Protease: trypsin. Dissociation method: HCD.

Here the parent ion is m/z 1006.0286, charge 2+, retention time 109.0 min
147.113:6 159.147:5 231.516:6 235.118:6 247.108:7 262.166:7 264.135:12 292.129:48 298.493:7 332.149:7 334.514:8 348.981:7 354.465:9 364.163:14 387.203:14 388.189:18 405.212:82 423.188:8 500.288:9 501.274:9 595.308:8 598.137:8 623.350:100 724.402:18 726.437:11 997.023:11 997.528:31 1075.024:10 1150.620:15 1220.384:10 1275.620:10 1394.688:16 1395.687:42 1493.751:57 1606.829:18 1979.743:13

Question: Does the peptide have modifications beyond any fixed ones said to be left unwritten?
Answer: No reportable modification.

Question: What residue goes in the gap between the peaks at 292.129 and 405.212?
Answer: Gap 113.083: leucine or isoleucine (L/I), residue mass 113.084.

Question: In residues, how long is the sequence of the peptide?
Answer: 17 residues.

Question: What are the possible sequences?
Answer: QYLIVDEAQNLTPHEIK, 0.99

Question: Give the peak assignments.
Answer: 147.113 y1; 235.118 internal PH; 264.135 a2; 292.129 b2; 364.163 internal PHE; 387.203 b3-H2O; 388.189 b3-NH3; 405.212 b3; 500.288 b4-H2O; 501.274 b4-NH3; 623.350 y5; 724.402 y6; 997.023 p-H2O 2+; 1150.620 y10; 1394.688 y12; 1493.751 y13; 1606.829 y14

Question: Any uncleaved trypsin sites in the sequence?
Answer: It has none.

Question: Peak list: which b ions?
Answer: b2 and b3.

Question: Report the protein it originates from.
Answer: Phosphate starvation-inducible protein PhoH (B9G79_14665, A0A1Z3NB83, Bdellovibrio bacteriovorus), residues 364 to 380; the same sequence is also encoded elsewhere (other genes: 2).

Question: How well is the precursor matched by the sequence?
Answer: Theory gives m/z 1006.0284; the error is then +0.2 ppm.